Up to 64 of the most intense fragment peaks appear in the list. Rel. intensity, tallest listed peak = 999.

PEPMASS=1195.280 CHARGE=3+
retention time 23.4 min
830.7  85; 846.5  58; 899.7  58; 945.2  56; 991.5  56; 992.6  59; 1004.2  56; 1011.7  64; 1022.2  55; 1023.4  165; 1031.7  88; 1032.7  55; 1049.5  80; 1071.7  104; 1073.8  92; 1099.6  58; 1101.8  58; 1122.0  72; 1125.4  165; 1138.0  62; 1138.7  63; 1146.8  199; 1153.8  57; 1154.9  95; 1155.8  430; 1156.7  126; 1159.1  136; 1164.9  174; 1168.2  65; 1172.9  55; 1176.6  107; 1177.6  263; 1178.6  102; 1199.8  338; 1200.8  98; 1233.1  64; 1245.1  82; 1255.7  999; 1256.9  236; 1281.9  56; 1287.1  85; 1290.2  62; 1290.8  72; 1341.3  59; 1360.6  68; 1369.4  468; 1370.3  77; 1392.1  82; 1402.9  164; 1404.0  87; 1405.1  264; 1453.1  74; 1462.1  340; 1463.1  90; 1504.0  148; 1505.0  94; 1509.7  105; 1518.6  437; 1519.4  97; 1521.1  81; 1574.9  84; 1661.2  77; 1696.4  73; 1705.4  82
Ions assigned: 899.7: y7+, 1071.7: y9+, 1255.7: y11+, 1402.9: y12+, 1504.0: y13+, 830.7: y15++, 1023.4: y18++, 1125.4: y20++, 1290.8: y23++, 1341.3: y24++, 1369.4: y25++, 1462.1: y27++, 1518.6: y28++, 846.5: b8+, 991.5: b19++, 1705.4: b32++, 1281.9: y23-H2O++, 1101.8: b11-H2O+, 1256.9: y11+ 13C, 1404.0: y12+ 13C, 1505.0: y13+ 13C
Likeliest peptide: VYATILNAGTN[Deamidated]TDGFKEQGVTFPSGDIQEQLIR (prob. 45%) or VYATILNAGTNTDGFKEQ[Deamidated]GVTFPSGDIQEQLIR (prob. 25%) or VYATILNAGTNTDGFKEQGVTFPSGDIQEQLIR isolated at M+1 (prob. 20%)
Taxon: Homo sapiens

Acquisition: The sample comes from Homo sapiens. Sample conditions: strain: HEK293T; material: cells, streptavidin pull-down of biotinylated proteins; genotype: BioID-CTNNB1 fusion, transient; treatment: biotin; dose: 50 µM biotin; time: 18 h biotin labelling; medium: DMEM with 10% fetal bovine serum. Digestion was done with trypsin. Instrument used: LTQ Orbitrap Velos. Fragmentation used: CID. Fragment m/z values are accurate only to about 0.5.